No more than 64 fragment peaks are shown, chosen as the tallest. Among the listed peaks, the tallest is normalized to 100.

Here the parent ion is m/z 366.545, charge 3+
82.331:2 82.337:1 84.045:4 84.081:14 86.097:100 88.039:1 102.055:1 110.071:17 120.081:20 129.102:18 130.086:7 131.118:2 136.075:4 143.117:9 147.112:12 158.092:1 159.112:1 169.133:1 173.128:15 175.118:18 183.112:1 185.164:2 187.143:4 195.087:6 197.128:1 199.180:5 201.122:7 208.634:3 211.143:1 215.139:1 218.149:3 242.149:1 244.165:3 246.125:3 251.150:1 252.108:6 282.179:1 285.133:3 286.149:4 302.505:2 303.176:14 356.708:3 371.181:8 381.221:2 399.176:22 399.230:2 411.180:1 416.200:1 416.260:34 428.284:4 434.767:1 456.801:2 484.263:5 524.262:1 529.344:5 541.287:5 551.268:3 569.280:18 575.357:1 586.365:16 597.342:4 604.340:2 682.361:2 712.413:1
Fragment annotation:
* 175.118 = y1 +R
* 303.176 = y2 +Q
* 416.260 = y3 +L
* 208.634 = y3^2+
* 529.344 = y4 +I
* 586.365 = y5 +G
* 195.087 = b2 +HG
* 252.108 = b3 +G
* 399.176 = b4 +F
* 569.280 = b6 +LG
* 682.361 = b7 +I
* 158.092 = y1-NH3
* 286.149 = y2-NH3
* 399.230 = y3-NH3
* 551.268 = b6-H2O
* 371.181 = a4
* 541.287 = a6
* 242.149 = int LQ
* 84.045 = Q-NH3 immonium
* 86.097 = L/I immonium
* 110.071 = H immonium
* 120.081 = F immonium
Suggested sequence: HGGFLGILQR
ID confidence: high, 99%
Runners-up: n/a
Modified residues: none
Elemental formula: C50H80N16O12
Monoisotopic mass: 1096.6142 Da
Cleavages seen: 8 of 9
Protein's organism: Nasonia vitripennis

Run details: The sample was obtained from Nasonia vitripennis. Digestion: trypsin. Data acquired on Q Exactive HF.